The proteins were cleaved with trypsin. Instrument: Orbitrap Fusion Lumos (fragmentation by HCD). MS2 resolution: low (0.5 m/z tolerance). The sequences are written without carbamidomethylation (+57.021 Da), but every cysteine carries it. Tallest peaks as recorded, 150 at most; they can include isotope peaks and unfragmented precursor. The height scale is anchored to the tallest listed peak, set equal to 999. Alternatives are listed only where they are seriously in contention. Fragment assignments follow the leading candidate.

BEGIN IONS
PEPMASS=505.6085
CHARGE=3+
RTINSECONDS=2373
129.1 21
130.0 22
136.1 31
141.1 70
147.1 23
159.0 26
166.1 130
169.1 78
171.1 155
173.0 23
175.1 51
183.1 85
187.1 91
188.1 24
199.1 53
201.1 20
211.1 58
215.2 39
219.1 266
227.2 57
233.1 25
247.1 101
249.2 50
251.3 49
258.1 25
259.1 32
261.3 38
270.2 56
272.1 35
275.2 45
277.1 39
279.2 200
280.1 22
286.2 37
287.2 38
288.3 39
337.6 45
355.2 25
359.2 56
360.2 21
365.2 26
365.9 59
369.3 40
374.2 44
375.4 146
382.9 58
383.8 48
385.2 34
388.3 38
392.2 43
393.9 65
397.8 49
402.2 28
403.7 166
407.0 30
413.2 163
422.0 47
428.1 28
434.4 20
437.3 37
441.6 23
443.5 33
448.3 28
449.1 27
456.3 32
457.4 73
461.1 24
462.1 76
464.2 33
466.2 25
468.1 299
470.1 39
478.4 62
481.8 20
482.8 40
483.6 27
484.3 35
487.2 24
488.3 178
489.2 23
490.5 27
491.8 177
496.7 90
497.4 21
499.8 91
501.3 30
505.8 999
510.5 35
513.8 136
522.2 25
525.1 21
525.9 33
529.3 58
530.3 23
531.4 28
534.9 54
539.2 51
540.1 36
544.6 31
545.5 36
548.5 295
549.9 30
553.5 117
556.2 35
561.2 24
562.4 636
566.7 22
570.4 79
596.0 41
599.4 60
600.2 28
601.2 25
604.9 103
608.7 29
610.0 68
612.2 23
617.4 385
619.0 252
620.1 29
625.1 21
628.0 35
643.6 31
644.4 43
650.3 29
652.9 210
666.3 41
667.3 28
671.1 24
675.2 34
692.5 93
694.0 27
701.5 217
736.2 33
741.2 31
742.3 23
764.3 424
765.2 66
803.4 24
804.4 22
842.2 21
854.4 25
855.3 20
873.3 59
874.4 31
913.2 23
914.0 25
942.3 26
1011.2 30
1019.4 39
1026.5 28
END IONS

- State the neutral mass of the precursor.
  The value is 1513.804 Da, the product of (m/z − 1.00728) and 3.

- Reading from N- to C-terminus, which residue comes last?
  That is phenylalanine (F).

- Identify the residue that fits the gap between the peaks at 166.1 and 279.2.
  gap=113.1; residue=leucine or isoleucine (L/I); residue mass=113.1

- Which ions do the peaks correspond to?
  562.4 b10^2; 617.4 y10^2; 468.1 y12^3; 619.0 b11^2; 701.5 y12^2; 652.9 y11^2; 279.2 y2; 413.2 b11^3; 166.1 y1; 553.5 b10-18^2; 692.5 y12-18^2; 499.8 prec-18^3; 183.1 a2; 610.0 b11-18^2; 478.4 b5-18; 211.1 b2; 529.3 y4; 392.2 y3; 1019.4 y8; 803.4 y6; 530.3 y4+i

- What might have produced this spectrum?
  LPATLTDHHHLLF (prob. 0.99)

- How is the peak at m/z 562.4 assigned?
  m/z: 562.4 | Ion: b10^2 | Description: the first 10 residues (LPATLTDHHH), charge 2+